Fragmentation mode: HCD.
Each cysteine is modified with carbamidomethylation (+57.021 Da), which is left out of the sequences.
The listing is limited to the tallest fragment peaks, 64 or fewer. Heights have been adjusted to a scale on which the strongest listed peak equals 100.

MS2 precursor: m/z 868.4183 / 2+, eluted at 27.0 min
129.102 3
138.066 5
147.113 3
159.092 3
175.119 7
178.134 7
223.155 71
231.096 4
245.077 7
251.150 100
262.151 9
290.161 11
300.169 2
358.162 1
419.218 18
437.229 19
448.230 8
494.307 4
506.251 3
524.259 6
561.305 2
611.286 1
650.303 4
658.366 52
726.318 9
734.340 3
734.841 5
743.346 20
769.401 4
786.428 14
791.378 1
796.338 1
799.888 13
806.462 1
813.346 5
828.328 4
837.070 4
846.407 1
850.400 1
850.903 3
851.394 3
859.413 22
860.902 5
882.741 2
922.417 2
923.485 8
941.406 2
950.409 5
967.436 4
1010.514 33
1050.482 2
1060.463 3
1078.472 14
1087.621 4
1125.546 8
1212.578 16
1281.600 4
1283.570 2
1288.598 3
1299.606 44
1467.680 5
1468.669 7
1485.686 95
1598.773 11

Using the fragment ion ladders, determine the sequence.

Precursor: m/z 868.4183; charge: 2+; neutral mass: 1734.822 Da.

y series | from C-terminus | start H2O + H+ (19.018):
y1 175.119: +156.101 = R
y2 262.151: +87.032 = S
y3 448.230: +186.079 = W
y5 658.366: +210.136 = a gap consistent with L/I + P
y6 786.428: +128.062 = Q
y7 923.485: +137.057 = H
y8 1010.514: +87.029 = S
y9 1125.546: +115.032 = D
y10 1212.578: +87.032 = S
y11 1299.606: +87.028 = S
y12 1485.686: +186.080 = W
y13 1598.773: +113.087 = L/I
MH+ exceeds the last y ion by 137.06, corresponding to H

The b series is read from the N-terminus and starts from a proton (1.007):
b2 251.150: +250.143 = a gap consistent with H + L/I
b3 437.229: +186.079 = W
b4 524.259: +87.030 = S
b5 611.286: +87.027 = S
b6 726.318: +115.032 = D
b7 813.346: +87.028 = S
b8 950.409: +137.063 = H
b9 1078.472: +128.063 = Q
b11 1288.598: +210.126 = a gap consistent with L/I + P
Step from the last b ion to MH+ less water: 429.22 = a stretch that the mass alone does not identify

Reading, N- to C-terminus: HLWSSDSHQ[gap 210.126]WSR (unresolved stretches are given as masses). Leu and Ile weigh the same, so both are written L.

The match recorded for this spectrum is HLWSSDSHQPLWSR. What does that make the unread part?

PL weighs 210.137, for the gap of 210.126.
Total: 1734.823 Da calculated, 1734.822 Da from the precursor.

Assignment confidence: 99%
Fragment assignments: immonium W = 159.092 | y1 = 175.119 | a2 = 223.155 | b2 = 251.150 | y2 = 262.151 | internal LW = 300.169 | b3-H2O = 419.218 | b3 = 437.229 | y3 = 448.230 | b4-H2O = 506.251 | b4 = 524.259 | b5 = 611.286 | y11++ = 650.303 | y5 = 658.366 | b6 = 726.318 | y12-H2O++ = 734.340 | y12-NH3++ = 734.841 | y12++ = 743.346 | y6-NH3 = 769.401 | y6 = 786.428 | y13-NH3++ = 791.378 | y13++ = 799.888 | b7 = 813.346 | precursor-H2O++ = 859.413 | a8 = 922.417 | y7 = 923.485 | b8 = 950.409 | y8 = 1010.514 | b9-H2O = 1060.463 | b9 = 1078.472 | y9 = 1125.546 | y10 = 1212.578 | y11-H2O = 1281.600 | b11 = 1288.598 | y11 = 1299.606 | y12-H2O = 1467.680 | y12-NH3 = 1468.669 | y12 = 1485.686 | y13 = 1598.773